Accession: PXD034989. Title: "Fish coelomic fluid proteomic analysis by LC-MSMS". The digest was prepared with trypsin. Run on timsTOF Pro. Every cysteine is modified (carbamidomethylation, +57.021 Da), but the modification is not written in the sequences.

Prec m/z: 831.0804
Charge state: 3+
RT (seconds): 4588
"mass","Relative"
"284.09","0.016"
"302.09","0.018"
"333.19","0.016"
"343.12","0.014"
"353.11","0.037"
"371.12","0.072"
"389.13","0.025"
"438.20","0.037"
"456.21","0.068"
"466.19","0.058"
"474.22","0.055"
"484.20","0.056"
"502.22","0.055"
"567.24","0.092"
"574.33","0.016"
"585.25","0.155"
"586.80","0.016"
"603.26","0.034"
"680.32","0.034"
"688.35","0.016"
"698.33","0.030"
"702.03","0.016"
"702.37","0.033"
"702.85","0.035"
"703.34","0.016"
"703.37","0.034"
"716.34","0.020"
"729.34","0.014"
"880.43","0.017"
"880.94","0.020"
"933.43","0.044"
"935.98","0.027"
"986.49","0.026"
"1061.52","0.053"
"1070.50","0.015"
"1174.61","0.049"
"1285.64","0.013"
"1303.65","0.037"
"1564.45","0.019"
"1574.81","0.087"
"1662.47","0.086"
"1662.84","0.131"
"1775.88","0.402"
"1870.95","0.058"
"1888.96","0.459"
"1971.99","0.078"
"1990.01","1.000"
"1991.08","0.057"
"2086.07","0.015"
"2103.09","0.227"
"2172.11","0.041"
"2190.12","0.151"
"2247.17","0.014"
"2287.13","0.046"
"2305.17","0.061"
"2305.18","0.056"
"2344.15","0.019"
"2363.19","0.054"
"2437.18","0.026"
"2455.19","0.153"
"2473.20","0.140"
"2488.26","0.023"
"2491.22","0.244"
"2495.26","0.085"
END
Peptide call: EGDSLTLNSGLTEIKDDEIQWK
Confidence: 99%
Molecular formula: C107H171N27O41 | Theoretical neutral mass: 2490.2126 Da | Precursor error: +2.7 ppm | Share of listed intensity explained: 74% | Precursor neutral mass: 2490.219 Da | Order not shown by the fragments: E1-G2, N8-S9, G10-L11, I19-Q20, W21-K22
Annotated peaks: 284.09 -> b3-H2O; 302.09 -> b3; 333.19 -> y2; 371.12 -> b4-H2O; 389.13 -> b4; 474.22 -> a5; 484.20 -> b5-H2O; 502.22 -> b5; 574.33 -> y4; 585.25 -> b6-H2O; 603.26 -> b6; 698.33 -> b7-H2O; 702.85 -> y11^2+; 703.37 -> y5; 716.34 -> b7; 933.43 -> y7; 935.98 -> y16-H2O^2+; 986.49 -> y17-H2O^2+; 1061.52 -> y8; 1070.50 -> b11-NH3; 1174.61 -> y9; 1285.64 -> y10-H2O; 1303.65 -> y10; 1574.81 -> y13; 1775.88 -> y15; 1870.95 -> y16-H2O; 1888.96 -> y16; 1971.99 -> y17-H2O; 1990.01 -> y17; 2086.07 -> y18-NH3; 2103.09 -> y18; 2172.11 -> y19-H2O; 2190.12 -> y19; 2287.13 -> y20-H2O; 2305.17 -> y20; 2344.15 -> y21-H2O; 2491.22 -> prec